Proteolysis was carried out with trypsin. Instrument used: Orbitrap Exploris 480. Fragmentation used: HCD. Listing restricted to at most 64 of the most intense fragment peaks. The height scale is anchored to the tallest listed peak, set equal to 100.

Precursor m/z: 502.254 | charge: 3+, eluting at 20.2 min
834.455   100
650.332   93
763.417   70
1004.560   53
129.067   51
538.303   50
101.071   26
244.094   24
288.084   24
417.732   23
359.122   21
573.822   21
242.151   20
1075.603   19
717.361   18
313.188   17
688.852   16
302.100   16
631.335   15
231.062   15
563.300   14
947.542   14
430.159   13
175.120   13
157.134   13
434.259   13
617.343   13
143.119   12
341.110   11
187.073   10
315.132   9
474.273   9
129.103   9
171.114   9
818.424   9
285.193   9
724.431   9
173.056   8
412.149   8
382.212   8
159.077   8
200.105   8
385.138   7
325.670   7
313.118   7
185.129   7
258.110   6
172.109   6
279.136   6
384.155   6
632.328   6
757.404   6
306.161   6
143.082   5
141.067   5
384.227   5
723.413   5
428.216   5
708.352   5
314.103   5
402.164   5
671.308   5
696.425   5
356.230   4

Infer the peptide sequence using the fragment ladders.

With m/z 502.254 and charge 3+, the precursor has a neutral mass of 1503.740 Da.

y ions: C-terminus first, starting mass water plus a proton (19.018):
y1 175.120: +156.102 = R
y2 306.161: +131.041 = M
y3 434.259: +128.098 = K
y4 563.300: +129.041 = E
y5 650.332: +87.032 = S
y6 763.417: +113.085 = L/I
y7 834.455: +71.038 = A
y8 947.542: +113.087 = L/I
y9 1004.560: +57.018 = G
y10 1075.603: +71.043 = A
Difference between MH+ and the last y ion: 429.14 = a stretch that the mass alone does not identify

b series read N-terminus first; origin at a proton (1.007):
b 129.067: +128.060 = a gap, perhaps Q, or A + G
b 244.094: +115.027 = D
b 359.122: +115.028 = D
b 430.159: +71.037 = A
b 671.308: +241.149 = a gap, perhaps L/I + Q

That gives <gap 128.060>DDAAGLALSEKMR; these steps do not settle the rest. Read L as L or I.

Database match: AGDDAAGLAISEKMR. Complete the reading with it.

AG accounts for the 128.060 gap (calc. 128.059).
The peptide's calculated mass is 1503.735 Da.

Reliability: 99%
Identified fragments:
ion	m/z
a2	101.071
b2	129.067
internal-AA	143.082
internal-GL-CO	143.119
internal-LA-CO	157.134
internal-DA-CO	159.077
internal-GL	171.114
internal-GD	173.056
y1	175.120
internal-LA	185.129
internal-DA	187.073
internal-AAG	200.105
internal-DD	231.062
internal-AGL	242.151
b3	244.094
internal-DAA	258.110
internal-GDD	288.084
internal-DDA	302.100
y2	306.161
internal-AAGL	313.188
internal-DAAG	315.132
y5 2+	325.670
b4-H2O	341.110
b4	359.122
y6 2+	382.212
a5	402.164
b5-H2O	412.149
y7 2+	417.732
b5	430.159
y3	434.259
y8 2+	474.273
y10 2+	538.303
y4	563.300
y11 2+	573.822
y12 2+	631.335
y5-H2O	632.328
y5	650.332
b8	671.308
y13 2+	688.852
y14-H2O 2+	708.352
y14 2+	717.361
y6	763.417
y7	834.455
y8	947.542
y9	1004.560
y10	1075.603